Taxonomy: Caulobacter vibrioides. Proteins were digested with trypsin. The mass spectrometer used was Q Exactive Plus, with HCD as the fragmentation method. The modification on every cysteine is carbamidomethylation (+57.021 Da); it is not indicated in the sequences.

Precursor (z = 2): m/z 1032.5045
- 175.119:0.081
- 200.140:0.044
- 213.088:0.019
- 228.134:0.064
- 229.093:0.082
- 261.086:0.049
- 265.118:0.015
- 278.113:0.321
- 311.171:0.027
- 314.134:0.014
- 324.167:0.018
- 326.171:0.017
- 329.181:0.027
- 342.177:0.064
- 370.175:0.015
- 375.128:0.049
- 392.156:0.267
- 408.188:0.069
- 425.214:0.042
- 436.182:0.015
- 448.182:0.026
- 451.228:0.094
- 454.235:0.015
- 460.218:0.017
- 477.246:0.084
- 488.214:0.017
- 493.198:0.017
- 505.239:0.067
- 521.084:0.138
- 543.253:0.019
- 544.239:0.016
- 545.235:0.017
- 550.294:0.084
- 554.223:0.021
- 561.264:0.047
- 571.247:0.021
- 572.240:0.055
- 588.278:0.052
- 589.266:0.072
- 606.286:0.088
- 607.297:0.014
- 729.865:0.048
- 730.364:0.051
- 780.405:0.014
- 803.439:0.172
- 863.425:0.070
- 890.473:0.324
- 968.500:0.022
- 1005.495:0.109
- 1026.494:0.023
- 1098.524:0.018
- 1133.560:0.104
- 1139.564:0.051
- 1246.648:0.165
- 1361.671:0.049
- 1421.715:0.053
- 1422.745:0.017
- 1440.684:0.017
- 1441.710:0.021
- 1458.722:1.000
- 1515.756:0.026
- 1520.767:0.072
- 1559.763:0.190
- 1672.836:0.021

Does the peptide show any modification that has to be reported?
No, none to report.

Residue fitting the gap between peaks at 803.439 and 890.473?
Spacing 87.034 -> serine (S), residue mass 87.032.

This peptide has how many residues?
18 amino acid residues.

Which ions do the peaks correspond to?
| m/z | ion |
|---|---|
| 175.119 | y1 |
| 200.140 | int NL-CO |
| 213.088 | int PD |
| 228.134 | int NL |
| 229.093 | int NN |
| 261.086 | b2-NH3 |
| 278.113 | b2 |
| 311.171 | int NLT-H2O |
| 314.134 | int TPD |
| 326.171 | int PDL |
| 329.181 | int NLT |
| 342.177 | int NNL |
| 375.128 | b3-NH3 |
| 392.156 | b3 |
| 451.228 | y3 |
| 477.246 | a4 |
| 488.214 | b4-NH3 |
| 505.239 | b4 |
| 550.294 | y4 |
| 588.278 | b5-H2O |
| 589.266 | b5-NH3 |
| 606.286 | b5 |
| 729.865 | y13++ |
| 730.364 | y13++ isotope |
| 803.439 | y7 |
| 890.473 | y8 |
| 1005.495 | y9 |
| 1133.560 | y10 |
| 1246.648 | y11 |
| 1361.671 | y12 |
| 1441.710 | y13-NH3 |
| 1458.722 | y13 |
| 1559.763 | y14 |
| 1672.836 | y15 |

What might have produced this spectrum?
- YNNLTPDLQDSPGVVFER, probability 0.99

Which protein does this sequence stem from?
Soluble lytic murein transglycosylase SdpA (sdpA, A0A0H3C7P1), residues 254 to 271.

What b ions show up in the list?
b2, b3, b4 and b5.